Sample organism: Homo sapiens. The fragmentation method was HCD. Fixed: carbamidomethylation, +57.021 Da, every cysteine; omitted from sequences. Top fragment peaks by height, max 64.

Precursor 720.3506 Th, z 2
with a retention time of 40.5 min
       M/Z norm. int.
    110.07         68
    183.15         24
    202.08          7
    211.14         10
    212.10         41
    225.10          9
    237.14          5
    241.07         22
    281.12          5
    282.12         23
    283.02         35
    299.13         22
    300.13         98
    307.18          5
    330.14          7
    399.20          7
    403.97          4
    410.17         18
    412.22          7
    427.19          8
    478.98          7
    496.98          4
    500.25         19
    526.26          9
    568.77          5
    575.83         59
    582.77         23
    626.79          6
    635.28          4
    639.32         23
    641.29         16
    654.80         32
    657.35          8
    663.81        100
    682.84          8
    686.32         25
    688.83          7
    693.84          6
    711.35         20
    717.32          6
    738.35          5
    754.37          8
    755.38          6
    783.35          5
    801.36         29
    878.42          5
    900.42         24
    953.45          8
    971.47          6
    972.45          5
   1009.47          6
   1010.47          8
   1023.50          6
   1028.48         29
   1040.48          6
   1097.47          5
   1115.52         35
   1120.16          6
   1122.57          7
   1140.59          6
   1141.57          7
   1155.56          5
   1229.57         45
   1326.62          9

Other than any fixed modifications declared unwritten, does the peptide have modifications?
No.

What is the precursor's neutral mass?
1438.687 Da, calculated as (m/z − 1.00728) × 2.

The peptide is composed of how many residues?
A total of 14 residues.

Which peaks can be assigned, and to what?
y3 +HSG 300.13
y4 +V 399.20
y5 +T 500.25
y6 +W 686.32
y7 +D 801.36
y8 +V 900.42
y9 +A 971.47
y10 +G 1028.48
y11 +S 1115.52
y12 +N 1229.57
y13 +P 1326.62
y13 2+ 663.81
b2 +IP 211.14
b4 +NS 412.22
b8 754.37
b11 +WTV 1140.59
b12 2+ +H 639.32
b13 2+ +S 682.84
y3-H2O 282.12
y7-H2O 783.35
y9-H2O 953.45
y10-H2O 1010.47
y13-H2O 2+ 654.80
b3-H2O 307.18
b10-H2O 1023.50
b11-H2O 1122.57
a2 183.15
precursor-H2O 2+ 711.35
int. NS 202.08
int. PN 212.10
int. HS 225.10
int. VH 237.14
int. PNS-H2O 281.12
int. PNS 299.13
int. NSGA 330.14
int. PNSGA 427.19
int. PNSGAV 526.26
Imm-H 110.07

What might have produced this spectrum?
{"IPNSGAVDWTVHSG": "99%"}

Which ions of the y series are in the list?
y3, y4, y5, y6, y7, y8, y9, y10, y11, y12 and y13.

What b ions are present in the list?
b2, b4, b8, b11, b12 and b13.

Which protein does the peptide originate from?
Dual specificity mitogen-activated protein kinase kinase 5 (MAP2K5, Q13163), residues 23 to 36.

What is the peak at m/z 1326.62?
m/z 1326.62 represents y13, namely the last 13 residues (PNSGAVDWTVHSG), charge 1+.